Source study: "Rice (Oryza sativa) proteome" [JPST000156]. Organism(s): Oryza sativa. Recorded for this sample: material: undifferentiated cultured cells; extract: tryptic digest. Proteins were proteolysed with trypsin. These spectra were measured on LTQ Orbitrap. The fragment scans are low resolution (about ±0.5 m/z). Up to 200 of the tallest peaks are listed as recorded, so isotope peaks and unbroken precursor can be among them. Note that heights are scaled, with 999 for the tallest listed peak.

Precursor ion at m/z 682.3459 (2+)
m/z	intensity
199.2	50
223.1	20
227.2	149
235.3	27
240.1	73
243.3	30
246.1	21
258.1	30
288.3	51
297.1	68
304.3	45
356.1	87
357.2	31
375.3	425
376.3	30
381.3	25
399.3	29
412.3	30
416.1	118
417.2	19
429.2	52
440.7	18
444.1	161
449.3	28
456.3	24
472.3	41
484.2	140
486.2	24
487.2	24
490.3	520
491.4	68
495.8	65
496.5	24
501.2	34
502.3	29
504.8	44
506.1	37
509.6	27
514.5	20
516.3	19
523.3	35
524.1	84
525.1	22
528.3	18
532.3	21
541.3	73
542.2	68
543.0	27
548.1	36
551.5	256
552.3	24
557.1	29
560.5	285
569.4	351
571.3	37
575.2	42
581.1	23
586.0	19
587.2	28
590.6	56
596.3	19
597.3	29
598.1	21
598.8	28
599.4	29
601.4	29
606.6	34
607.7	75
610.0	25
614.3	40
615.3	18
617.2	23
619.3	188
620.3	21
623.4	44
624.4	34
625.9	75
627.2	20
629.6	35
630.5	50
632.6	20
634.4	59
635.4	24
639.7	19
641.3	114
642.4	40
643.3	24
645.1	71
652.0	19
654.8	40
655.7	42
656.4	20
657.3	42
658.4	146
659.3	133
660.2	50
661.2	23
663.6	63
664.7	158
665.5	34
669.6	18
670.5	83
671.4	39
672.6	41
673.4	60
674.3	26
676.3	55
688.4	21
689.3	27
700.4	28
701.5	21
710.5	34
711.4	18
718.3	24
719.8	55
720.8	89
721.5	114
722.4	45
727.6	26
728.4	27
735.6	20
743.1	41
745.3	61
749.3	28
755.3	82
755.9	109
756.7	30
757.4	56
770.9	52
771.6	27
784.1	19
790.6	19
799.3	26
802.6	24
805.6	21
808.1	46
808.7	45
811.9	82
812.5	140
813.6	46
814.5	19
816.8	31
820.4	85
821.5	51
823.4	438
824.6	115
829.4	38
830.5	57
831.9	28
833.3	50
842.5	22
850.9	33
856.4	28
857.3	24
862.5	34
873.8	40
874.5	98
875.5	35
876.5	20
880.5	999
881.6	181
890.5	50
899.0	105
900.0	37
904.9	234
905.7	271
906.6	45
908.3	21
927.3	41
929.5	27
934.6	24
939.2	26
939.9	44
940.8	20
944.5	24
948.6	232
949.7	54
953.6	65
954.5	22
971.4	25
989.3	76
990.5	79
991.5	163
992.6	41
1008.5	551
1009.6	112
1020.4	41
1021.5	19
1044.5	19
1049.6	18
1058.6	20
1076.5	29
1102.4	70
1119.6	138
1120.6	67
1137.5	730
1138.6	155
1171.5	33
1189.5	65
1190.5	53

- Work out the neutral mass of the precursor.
  Evaluating 2 × (m/z − 1.00728) gives 1362.677 Da.

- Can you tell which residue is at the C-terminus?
  The residue is arginine (R).

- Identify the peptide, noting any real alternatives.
  LIEQGFGEDSIR (very strong, 99%)

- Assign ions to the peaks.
  a2+ (199.2); b2+ (227.2); y2+ (288.3); b3+ (356.1); y3+ (375.3); y3+ M+1 (376.3); a4+ (456.3); y4-H2O+ (472.3); b4+ (484.2); y4+ (490.3); y4+ M+1 (491.4); b5-H2O+ (523.3); b5+ (541.3); y10++ (569.4); y5+ (619.3); y5+ M+1 (620.3); y6-H2O+ (658.4); b6-H2O+ (670.5); b6+ (688.4); b7-NH3+ (728.4); y7+ (823.4); y7+ M+1 (824.6); y8-H2O+ (862.5); b8+ (874.5); b8+ M+1 (875.5); y8+ (880.5); y8+ M+1 (881.6); b9-H2O+ (971.4); y9-H2O+ (990.5); y9-NH3+ (991.5); y9-NH3+ M+1 (992.6); y9+ (1008.5); y9+ M+1 (1009.6); b10+ (1076.5); y10-H2O+ (1119.6); y10+ (1137.5); y10+ M+1 (1138.6)

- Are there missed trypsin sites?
  Missed cleavages: none.

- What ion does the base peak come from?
  m/z 880.5 is identified as y8+, representing the last 8 residues (GFGEDSIR), charge 1+.

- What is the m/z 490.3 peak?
  The peak at m/z 490.3 is the ion y4+, which here means the last 4 residues (DSIR), charge 1+.

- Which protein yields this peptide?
  5-oxoprolinase (OsJ_04882, A3A1V4), residues 711 to 722 (shared; other genes: 1).